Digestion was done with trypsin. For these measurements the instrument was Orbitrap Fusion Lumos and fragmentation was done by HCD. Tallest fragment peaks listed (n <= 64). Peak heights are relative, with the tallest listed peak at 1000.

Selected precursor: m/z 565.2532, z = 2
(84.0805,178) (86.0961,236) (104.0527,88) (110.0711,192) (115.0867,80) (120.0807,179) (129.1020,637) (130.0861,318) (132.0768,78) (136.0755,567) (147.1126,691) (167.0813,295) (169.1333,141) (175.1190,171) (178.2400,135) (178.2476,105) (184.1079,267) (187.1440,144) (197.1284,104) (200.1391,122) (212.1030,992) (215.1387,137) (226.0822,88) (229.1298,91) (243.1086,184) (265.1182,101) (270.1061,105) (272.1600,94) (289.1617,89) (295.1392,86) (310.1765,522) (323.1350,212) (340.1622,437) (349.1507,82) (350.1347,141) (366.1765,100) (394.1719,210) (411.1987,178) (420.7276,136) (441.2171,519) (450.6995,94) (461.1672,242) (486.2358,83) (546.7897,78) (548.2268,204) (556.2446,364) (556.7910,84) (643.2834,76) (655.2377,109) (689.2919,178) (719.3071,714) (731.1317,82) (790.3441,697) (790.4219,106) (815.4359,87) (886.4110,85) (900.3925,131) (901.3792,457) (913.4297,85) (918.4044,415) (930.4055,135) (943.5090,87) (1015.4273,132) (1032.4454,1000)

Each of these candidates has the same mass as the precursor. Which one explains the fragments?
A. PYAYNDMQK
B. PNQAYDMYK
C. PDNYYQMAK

(B)

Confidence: near certain, 99%
Annotated peaks: immonium K-NH3 at 84.0805, immonium M at 104.0527, y1-H2O at 129.1020, y1-NH3 at 130.0861, immonium Y at 136.0755, y1 at 147.1126, a2 at 184.1079, b2 at 212.1030, internal NQ at 243.1086, y2 at 310.1765, b3-NH3 at 323.1350, b3 at 340.1622, internal AYD at 350.1347, b4-NH3 at 394.1719, b4 at 411.1987, y3 at 441.2171, y7-H2O(2+) at 450.6995, y4 at 556.2446, b6 at 689.2919, y5 at 719.3071, y6 at 790.3441, y7-H2O at 900.3925, y7-NH3 at 901.3792, y7 at 918.4044, y8-NH3 at 1015.4273, y8 at 1032.4454